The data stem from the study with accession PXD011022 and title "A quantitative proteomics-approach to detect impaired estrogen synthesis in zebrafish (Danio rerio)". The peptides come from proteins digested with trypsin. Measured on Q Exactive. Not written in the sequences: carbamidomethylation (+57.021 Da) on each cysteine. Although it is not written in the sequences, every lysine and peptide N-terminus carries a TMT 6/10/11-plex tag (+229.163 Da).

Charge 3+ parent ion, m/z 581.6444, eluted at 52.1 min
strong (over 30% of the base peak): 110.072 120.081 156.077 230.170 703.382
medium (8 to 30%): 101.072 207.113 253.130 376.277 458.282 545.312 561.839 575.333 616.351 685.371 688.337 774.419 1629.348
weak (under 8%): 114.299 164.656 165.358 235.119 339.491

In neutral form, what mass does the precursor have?
1741.911 Da; that is (m/z − 1.00728) times 3.

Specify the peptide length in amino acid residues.
The peptide is 15 residues long.

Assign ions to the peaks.
101.072 (imm. Q) | 110.072 (imm. H) | 120.081 (imm. F) | 156.077 (y1) | 230.170 (tag ion) | 235.119 (y2-H2O) | 253.130 (y2) | 458.282 (b2) | 545.312 (b3) | 616.351 (b4) | 685.371 (b5-H2O) | 703.382 (b5) | 774.419 (b6)

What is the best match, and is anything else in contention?
LDSASAFQGAIISPH
P(correct): 99%

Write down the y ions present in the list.
y1 and y2.

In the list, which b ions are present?
b2, b3, b4, b5 and b6.

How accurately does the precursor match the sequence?
Calc. m/z 581.6473, error -5.1 ppm.

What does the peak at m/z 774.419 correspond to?
The peak at m/z 774.419 belongs to b6, i.e. the first 6 residues (LDSASA), charge 1+.